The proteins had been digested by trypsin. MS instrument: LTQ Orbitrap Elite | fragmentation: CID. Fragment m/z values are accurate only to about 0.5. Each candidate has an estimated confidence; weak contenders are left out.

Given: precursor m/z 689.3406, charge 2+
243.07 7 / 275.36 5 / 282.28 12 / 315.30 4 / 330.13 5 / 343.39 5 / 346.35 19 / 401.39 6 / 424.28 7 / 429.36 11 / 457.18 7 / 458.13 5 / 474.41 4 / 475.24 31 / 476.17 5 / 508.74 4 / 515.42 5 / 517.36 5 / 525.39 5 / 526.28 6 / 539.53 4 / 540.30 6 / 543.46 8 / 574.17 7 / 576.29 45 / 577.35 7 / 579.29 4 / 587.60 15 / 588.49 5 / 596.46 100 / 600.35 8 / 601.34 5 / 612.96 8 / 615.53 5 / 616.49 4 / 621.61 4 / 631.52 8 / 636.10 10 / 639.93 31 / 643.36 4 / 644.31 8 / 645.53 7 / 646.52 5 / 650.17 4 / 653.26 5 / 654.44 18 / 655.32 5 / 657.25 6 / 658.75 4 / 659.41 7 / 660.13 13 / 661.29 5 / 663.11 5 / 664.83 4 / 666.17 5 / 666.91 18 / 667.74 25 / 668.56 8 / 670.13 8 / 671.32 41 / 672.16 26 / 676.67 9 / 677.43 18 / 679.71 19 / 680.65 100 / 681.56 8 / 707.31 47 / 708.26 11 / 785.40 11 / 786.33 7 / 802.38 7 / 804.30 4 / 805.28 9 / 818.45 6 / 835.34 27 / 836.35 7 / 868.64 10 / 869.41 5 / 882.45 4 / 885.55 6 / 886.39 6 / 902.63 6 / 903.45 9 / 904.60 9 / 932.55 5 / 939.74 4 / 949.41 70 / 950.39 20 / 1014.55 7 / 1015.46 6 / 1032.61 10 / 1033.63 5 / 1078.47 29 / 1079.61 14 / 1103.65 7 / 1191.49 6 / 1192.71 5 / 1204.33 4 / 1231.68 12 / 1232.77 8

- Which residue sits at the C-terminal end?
  K, lysine.

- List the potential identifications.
  VSLENQMTEAQK
Estimated probability: 99%
Alternative assignments: none close

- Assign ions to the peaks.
  596.46 y10++
680.65 precursor-H2O++
949.41 y8
707.31 y6
576.29 y5
671.32 b6
475.24 y4
639.93 y11++
1078.47 y9
835.34 y7
950.39 y8 M+1
346.35 y3
1079.61 y9 M+1
282.28 b3-H2O
1231.68 b11
429.36 b4
708.26 y6 M+1
785.40 b7-NH3
903.45 b8
1232.77 b11 M+1
457.18 y4-H2O
786.33 b7-NH3 M+1
577.35 y5 M+1
802.38 b7
836.35 y7 M+1
886.39 b8-NH3
1191.49 y10
526.28 b5-NH3
818.45 y7-NH3
476.17 y4 M+1
653.26 b6-H2O
643.36 a6

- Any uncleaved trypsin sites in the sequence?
  None were missed.

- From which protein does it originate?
  Phage shock protein A (BAE27_15625, A0A1E7YIJ3), residues 55 to 66.

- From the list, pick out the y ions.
  y3, y4, y5, y6, y7, y8, y9, y10 and y11.

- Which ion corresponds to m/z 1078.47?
  At m/z 1078.47 the ion is y9, which denotes the last 9 residues (ENQMTEAQK), charge 1+.